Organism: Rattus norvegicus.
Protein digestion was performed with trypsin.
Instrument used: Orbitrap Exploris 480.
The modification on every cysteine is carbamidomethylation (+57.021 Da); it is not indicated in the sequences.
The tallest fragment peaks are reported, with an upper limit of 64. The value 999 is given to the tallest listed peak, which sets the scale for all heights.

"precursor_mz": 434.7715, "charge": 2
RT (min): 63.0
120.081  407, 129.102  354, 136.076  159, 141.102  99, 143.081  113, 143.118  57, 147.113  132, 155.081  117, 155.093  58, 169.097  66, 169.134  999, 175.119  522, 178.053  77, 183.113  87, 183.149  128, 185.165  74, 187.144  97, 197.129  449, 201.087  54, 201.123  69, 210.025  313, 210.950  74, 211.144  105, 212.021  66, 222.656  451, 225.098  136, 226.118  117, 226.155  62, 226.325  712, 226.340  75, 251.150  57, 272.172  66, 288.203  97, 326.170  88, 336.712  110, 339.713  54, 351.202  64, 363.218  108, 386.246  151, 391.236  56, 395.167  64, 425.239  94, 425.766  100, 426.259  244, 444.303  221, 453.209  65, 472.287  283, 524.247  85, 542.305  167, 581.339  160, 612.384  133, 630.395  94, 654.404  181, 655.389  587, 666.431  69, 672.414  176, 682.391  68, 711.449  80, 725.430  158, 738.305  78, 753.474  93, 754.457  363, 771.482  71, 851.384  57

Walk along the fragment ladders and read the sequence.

The precursor ion at m/z 434.7715 carries charge 2+, so its neutral mass is 867.528 Da.

With water plus a proton (19.018) as the starting point, the y ladder from the C-terminus reads:
y1 175.119: +156.101 = R
y2 288.203: +113.084 = L/I
y3 444.303: +156.100 = R
y5 672.414: +228.111 = a gap that fits D + L/I, or E + V, or M + P (order open)
y6 771.482: +99.068 = V
Step from the final y ion to the whole peptide (MH+): 97.05 = P

The b series goes from the N-terminus, and its starting value is a proton (1.007):
b2 197.129: +196.122 = a gap that fits P + V (order open)
b4 425.239: +228.110 = a gap that fits D + L/I, or E + V, or M + P (order open)
b5 581.339: +156.100 = R
MH+ - H2O - last b ion: 269.19 = a gap that fits L/I + R (order open)

Result: PV[228.110 Da]RLR, incomplete where a mass is shown. Leu and Ile weigh the same, so both are written L.

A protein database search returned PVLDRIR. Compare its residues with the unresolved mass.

LD weighs 228.111, for the gap of 228.110.
Peptide mass: 867.529 Da (calculated).

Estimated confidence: 95%
Peak identities:
a2	169.13
y5-NH3	655.39
y1	175.12
b2	197.13
y6-NH3	754.46
prec-NH3²⁺	426.26
y3	444.30
y5-H2O	654.40
y5	672.41
y4-NH3	542.31
b5	581.34
y6²⁺	386.25
y5²⁺	336.71
prec-H2O²⁺	425.77
y2	288.20
b4	425.24
y6-H2O	753.47
y6	771.48